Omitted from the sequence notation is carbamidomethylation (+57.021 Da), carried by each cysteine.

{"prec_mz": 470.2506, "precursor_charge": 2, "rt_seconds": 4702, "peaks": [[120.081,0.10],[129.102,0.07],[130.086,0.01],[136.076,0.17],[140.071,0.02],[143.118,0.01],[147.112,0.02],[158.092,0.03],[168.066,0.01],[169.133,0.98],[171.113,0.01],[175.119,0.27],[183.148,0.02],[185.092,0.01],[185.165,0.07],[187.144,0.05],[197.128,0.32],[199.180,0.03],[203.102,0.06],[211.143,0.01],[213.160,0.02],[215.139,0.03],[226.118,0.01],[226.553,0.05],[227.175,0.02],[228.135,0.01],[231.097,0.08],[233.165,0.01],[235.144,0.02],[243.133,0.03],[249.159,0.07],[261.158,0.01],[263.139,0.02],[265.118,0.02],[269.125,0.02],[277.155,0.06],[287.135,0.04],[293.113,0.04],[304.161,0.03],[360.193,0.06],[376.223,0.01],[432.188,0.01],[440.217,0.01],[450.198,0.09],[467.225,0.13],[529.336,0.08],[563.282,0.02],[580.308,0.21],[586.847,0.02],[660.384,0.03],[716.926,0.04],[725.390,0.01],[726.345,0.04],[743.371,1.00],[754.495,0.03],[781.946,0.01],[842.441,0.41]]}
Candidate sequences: {"PVYLYER": "99%"}
Theoretical neutral mass: 938.4862 Da
Protein: glutamate formimidoyltransferase (Ferpe_1011, H9UC77)
Taxon: Fervidobacterium pennivorans
Termini: one end was not made by the enzyme
Stretches of unproven order: none
Labelled peaks: 175.119 y1; 304.161 y2; 467.225 y3; 580.308 y4; 743.371 y5; 842.441 y6; 197.128 b2; 360.193 b3; 158.092 y1-NH3; 287.135 y2-NH3; 450.198 y3-NH3; 563.282 y4-NH3; 726.345 y5-NH3; 169.133 a2; 235.144 int VY-CO; 249.159 int YL-CO; 263.139 int VY; 265.118 int YE-CO; 277.155 int YL; 293.113 int YE; 376.223 int VYL; 440.217 int YLY; 136.076 imm. Y

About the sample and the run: Sample: Fervidobacterium pennivorans DSM 9078. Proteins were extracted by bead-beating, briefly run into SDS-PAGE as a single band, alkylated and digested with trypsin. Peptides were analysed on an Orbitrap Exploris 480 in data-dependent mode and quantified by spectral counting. Experimental condition: strain: DSM 9078; genome: CP003260. Peptides were produced with trypsin as the protease. Instrument = Orbitrap Exploris 480.